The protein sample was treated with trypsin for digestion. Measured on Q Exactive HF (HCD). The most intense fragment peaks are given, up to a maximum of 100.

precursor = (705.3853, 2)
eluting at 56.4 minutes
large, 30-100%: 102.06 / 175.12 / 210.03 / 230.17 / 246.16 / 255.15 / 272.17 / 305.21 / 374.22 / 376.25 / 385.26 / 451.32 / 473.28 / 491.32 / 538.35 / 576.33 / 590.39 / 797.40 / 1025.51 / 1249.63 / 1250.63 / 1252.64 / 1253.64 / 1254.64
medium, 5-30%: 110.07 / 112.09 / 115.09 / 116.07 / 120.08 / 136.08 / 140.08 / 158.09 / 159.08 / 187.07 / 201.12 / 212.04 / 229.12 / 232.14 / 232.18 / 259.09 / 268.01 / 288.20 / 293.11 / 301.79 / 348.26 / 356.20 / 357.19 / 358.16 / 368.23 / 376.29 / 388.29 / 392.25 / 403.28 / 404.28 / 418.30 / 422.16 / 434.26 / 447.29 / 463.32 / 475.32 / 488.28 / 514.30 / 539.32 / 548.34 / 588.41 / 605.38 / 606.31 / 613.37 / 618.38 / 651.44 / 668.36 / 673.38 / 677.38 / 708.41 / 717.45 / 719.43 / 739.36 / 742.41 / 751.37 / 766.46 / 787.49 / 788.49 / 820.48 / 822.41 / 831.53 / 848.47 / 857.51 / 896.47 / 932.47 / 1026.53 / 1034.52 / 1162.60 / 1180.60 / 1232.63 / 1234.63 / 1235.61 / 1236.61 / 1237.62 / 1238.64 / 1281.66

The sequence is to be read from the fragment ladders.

Precursor at m/z 705.3853 and 2+, hence neutral mass 1408.756 Da.

In the y series, reading runs from the C-terminus and begins at water plus a proton (19.018):
y1 175.12: +156.10 = R
y2 272.17: +97.05 = P
y3 385.26: +113.09 = L/I
y4 514.30: +129.04 = E
y5 613.37: +99.07 = V
y6 742.41: +129.04 = E
y8 1034.52: +292.11 = maybe E + Y; order not shown
Subtracting the last y ion from MH+: 375.24 = A with the terminal +304.21

b ladder from the N-terminus, baseline proton = 1.007:
b1 376.25: +375.24 = A with the terminal +304.21
b2 539.32: +163.07 = Y
b3 668.36: +129.04 = E
b4 797.40: +129.04 = E
b5 896.47: +99.07 = V
b6 1025.51: +129.04 = E
Step from the final b ion to the whole peptide (MH+ - H2O): 366.24 = a gap that this step does not resolve

The spectrum is assigned to [TMTpro]-AYEEVELPR, calculated mass 1408.752 Da. Telling L from I takes more than these masses.

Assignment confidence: 99%
Peaks accounted for: 102.06 imm E; 112.09 imm R-NH3; 136.08 imm Y; 158.09 y1-NH3; 175.12 y1; 255.15 y2-NH3; 272.17 y2; 305.21 cleaved tag; 348.26 a1; 358.16 internal EEV; 368.23 y3-NH3; 376.25 b1; 385.26 y3; 422.16 internal YEE; 514.30 y4; 539.32 b2; 613.37 y5; 668.36 b3; 742.41 y6; 797.40 b4; 896.47 b5; 1025.51 b6; 1034.52 y8